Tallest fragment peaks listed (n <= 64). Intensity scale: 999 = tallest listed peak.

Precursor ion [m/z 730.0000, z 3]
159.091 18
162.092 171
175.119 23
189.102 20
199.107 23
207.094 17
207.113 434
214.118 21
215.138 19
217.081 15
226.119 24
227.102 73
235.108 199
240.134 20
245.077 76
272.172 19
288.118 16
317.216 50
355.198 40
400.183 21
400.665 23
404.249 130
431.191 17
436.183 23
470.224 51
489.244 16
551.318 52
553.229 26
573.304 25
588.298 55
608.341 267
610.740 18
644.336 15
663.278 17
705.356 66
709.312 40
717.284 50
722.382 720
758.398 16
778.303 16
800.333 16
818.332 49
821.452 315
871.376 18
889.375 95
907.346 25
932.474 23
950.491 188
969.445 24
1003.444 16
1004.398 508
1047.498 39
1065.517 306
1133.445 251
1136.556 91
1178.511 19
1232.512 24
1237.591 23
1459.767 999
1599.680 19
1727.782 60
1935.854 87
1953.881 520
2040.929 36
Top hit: FSPEKDSC[+57.0215]TADEVNGFSGLK, 99%
Mods: carbamidomethylation on C8
Error: -0.4 ppm
Matched intensity: 61%
Measured neutral mass: 2186.978 Da
Residues whose order the peaks leave open: P3-E4, D6-C8, G18-K20
Matched peaks: 317.216 (y3+); 404.249 (y4+); 551.318 (y5+); 608.341 (y6+); 722.382 (y7+); 821.452 (y8+); 950.491 (y9+); 1065.517 (y10+); 1136.556 (y11+); 1237.591 (y12+); 1599.680 (y15+); 1727.782 (y16+); 1953.881 (y18+); 2040.929 (y19+); 235.108 (b2+); 705.356 (y7-NH3+); 932.474 (y9-H2O+); 1047.498 (y10-H2O+); 1935.854 (y18-H2O+); 553.229 (b10-H2O++); 610.740 (b11-H2O++); 207.113 (a2+); 199.107 (PE-CO internal); 214.118 (VN internal); 217.081 (DE-CO internal); 227.102 (PE internal); 245.077 (DE internal); 288.118 (TAD internal); 355.198 (PEK internal); 400.183 (EVNG internal); 470.224 (PEKD internal); 717.284 (PEKDSC[+57.0215] internal)

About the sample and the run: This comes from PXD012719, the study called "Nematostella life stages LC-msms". Sample origin: Nematostella vectensis. Enzyme: trypsin. Analysis was carried out on Q Exactive. Where isotope peaks gave a fragment's charge, it was converted to its singly charged m/z.